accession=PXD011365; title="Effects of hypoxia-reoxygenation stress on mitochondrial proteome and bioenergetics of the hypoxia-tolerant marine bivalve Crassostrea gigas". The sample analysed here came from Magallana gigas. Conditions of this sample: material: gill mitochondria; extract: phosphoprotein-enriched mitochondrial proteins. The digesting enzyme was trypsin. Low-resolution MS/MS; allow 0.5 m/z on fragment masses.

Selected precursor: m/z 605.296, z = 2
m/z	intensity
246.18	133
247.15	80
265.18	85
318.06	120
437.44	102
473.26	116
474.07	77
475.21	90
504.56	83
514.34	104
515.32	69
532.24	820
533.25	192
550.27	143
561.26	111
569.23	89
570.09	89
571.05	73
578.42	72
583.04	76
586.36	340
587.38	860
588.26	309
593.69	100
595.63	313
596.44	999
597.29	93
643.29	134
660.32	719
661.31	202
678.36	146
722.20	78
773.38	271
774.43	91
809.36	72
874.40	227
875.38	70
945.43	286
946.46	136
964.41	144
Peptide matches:
- YTATLQGNDAR - 99%
Modified residues: none
Monoisotopic mass: 1208.5786 Da
Explained intensity: 58%
Order taken from the database: Y1-T2, N8-D9, A10-R11
Peaks accounted for: 246.18 = y2; 265.18 = b2; 318.06 = b3-H2O; 473.26 = y9^2; 475.21 = y4; 532.24 = y5; 533.25 = y5 13C; 550.27 = b5; 596.44 = p-H2O^2; 643.29 = y6-NH3; 660.32 = y6; 678.36 = b6; 773.38 = y7; 774.43 = y7 13C; 874.40 = y8; 875.38 = y8 13C; 945.43 = y9; 964.41 = b9